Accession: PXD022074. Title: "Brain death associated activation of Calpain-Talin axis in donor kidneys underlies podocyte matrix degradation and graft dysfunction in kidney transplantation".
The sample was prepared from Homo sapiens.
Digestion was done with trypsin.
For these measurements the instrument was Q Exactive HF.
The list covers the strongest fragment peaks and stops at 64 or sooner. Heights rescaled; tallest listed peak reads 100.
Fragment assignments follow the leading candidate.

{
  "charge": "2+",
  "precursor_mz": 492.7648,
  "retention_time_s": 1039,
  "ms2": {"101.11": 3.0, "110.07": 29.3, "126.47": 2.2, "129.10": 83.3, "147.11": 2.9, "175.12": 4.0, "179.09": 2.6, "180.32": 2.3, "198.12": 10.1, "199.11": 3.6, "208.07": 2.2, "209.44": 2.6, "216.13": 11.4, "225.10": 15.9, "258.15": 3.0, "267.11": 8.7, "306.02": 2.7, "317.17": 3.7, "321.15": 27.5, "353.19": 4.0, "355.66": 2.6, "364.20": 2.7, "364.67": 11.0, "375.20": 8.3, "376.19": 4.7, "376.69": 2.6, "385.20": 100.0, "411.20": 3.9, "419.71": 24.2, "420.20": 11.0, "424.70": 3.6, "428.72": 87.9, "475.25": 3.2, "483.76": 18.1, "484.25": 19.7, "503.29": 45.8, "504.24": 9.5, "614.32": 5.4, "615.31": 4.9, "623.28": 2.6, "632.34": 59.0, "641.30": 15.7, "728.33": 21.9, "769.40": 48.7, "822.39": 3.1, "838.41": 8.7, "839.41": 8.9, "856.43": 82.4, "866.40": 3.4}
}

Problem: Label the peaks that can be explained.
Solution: 147.11 (y1), 503.29 (y4), 632.34 (y5), 769.40 (y6), 385.20 (y6++), 856.43 (y7), 428.72 (y7++), 216.13 (b2), 353.19 (b3), 838.41 (b7), 419.71 (b7++), 129.10 (y1-H2O), 258.15 (y2-H2O), 614.32 (y5-H2O), 615.31 (y5-NH3), 376.19 (y6-H2O++), 376.69 (y6-NH3++), 839.41 (y7-NH3), 420.20 (y7-NH3++), 198.12 (b2-H2O), 199.11 (b2-NH3), 411.20 (b7-NH3++), 101.11 (a1), 483.76 (precursor-H2O++), 484.25 (precursor-NH3++), 225.10 (internal-SH), 267.11 (internal-HE), 110.07 (imm H)

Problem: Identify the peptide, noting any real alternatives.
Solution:
* KSHEAREK, 0.99

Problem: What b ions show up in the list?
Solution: b2, b3 and b7.

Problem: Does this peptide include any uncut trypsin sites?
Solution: 2; cleavage was missed after K1 and R6.

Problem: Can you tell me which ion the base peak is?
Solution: The peak at m/z 385.20 is assigned to y6++, which represents the last 6 residues (HEAREK), charge 2+.